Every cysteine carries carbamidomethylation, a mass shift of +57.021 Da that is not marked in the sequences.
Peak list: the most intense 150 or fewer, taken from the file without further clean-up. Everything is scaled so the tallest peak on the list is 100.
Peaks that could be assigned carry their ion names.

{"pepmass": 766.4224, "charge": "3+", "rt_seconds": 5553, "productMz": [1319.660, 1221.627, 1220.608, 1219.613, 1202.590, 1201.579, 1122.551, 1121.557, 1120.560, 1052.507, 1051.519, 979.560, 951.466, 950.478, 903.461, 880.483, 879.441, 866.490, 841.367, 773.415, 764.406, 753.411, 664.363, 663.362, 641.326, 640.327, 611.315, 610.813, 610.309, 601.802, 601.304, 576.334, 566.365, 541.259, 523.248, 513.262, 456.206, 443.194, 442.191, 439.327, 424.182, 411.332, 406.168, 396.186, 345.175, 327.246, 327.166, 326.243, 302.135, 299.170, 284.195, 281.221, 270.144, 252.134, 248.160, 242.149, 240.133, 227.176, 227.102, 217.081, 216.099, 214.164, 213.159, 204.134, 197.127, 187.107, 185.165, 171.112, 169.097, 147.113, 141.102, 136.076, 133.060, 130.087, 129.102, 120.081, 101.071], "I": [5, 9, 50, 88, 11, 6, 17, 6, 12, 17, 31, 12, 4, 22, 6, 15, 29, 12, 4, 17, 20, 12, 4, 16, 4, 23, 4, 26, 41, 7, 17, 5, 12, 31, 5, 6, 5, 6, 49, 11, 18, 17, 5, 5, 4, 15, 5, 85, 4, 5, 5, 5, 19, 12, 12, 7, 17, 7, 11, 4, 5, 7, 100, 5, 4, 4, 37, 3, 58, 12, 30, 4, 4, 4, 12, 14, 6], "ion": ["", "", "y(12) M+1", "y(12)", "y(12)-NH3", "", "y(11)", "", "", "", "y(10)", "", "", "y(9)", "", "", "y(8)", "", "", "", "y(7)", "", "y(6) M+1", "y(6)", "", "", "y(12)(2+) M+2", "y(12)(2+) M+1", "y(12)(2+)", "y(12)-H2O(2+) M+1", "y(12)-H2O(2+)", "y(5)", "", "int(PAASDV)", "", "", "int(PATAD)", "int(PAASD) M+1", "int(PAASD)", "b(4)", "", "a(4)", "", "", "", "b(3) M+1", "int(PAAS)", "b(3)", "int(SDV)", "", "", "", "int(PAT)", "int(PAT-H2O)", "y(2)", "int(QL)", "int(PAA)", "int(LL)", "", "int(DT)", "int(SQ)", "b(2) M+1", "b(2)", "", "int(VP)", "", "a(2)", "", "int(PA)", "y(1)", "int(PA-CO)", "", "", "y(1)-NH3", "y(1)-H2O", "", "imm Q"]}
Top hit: VLLLPAASDVVPATADTSSQLTK
Reliability: confident
Competing matches: none found
Modifications: none | Molecular formula: C101H173N25O35 | Theoretical neutral mass: 2296.2526 Da | Matched intensity: 78% | Backbone bonds with an ion: 13 of 22 | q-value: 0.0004 | Neutral mass: 2296.245 Da | Order taken from the database: V1-L2, P5-V11, S19-L21

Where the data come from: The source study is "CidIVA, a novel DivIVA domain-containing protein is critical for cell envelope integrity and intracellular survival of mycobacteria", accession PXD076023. Experimental condition: organism: Mycobacterium smegmatis; material: cell lysate immunoprecipitate; treatment: anti-FLAG pull-down; time: 12 h growth. The peptides result from digestion with trypsin. Fragmentation was carried out by HCD, with orbitrap as the instrument.